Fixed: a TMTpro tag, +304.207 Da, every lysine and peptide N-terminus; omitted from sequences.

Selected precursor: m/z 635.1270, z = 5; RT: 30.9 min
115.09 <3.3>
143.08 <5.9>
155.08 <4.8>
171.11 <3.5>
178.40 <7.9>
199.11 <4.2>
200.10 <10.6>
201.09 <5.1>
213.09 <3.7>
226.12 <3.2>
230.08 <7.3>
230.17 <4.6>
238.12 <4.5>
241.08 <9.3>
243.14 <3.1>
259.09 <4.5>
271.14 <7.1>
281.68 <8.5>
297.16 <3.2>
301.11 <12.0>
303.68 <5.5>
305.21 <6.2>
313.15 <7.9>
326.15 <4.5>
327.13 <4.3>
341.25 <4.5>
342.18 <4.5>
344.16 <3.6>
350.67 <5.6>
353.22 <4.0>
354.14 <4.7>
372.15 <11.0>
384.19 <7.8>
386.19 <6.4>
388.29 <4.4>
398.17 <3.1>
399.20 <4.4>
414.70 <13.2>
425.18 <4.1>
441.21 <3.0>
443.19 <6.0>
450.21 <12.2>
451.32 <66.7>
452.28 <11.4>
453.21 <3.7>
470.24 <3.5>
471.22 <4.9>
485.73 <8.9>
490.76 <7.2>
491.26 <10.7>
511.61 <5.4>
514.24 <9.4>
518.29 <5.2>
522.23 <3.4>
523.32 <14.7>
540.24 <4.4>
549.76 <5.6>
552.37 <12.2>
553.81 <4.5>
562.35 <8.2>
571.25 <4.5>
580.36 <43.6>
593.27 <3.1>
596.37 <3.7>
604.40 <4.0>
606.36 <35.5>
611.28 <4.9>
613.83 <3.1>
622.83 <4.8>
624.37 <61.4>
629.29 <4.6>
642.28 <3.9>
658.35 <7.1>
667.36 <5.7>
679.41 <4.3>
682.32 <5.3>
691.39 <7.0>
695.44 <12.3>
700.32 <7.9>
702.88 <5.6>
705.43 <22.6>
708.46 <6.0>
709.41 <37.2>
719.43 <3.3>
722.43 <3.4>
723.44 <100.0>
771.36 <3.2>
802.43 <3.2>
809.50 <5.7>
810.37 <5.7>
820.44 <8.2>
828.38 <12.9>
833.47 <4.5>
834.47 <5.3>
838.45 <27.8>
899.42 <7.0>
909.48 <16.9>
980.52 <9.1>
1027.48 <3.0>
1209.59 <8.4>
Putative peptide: FATVPTGGASSAAAGAAGAAAGGDAAEEEK, 90%
Molecular formula: C122[13C]14H217N33[15N]4O49; Share of listed intensity explained: 63%; Bond coverage: 11 of 29; Protein match: Large ribosomal subunit protein P2B (RPP2B, P02400); Location: 63-92; Species: Saccharomyces cerevisiae; Residues the ladder does not order: P5-A21, G22-D24
Ions assigned: int(AA-CO) 115.09, int(AA) 143.08, int(PT-CO) 171.11, int(PT) 199.11, int(AAG) 200.10, int(AE) 201.09, int(GGD) 230.08, int(EE-H2O) 241.08, int(EE) 259.09, int(AAAG) 271.14, y2-H2O++ 281.68, int(AGGD) 301.11, whole tag 305.21, int(PTGG) 313.15, int(PTGGA) 384.19, y1 451.32, b1 452.28, int(PTGGAS) 471.22, b2 523.32, y2-H2O 562.35, y2 580.36, a3 596.37, b3-H2O 606.36, b3 624.37, y3-H2O 691.39, a4 695.44, b4-H2O 705.43, y3 709.41, b4 723.44, y4-H2O 820.44, y4 838.45, y5 909.48, y6 980.52, y9 1209.59

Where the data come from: The biological material was derived from Saccharomyces cerevisiae. Sample conditions: strain: W303; material: cells; genotype: wild type; medium: YEPD (yeast extract, peptone, glucose); method: TMT isobaric labelling. The digestion used trypsin. The peptide ions were fragmented by HCD.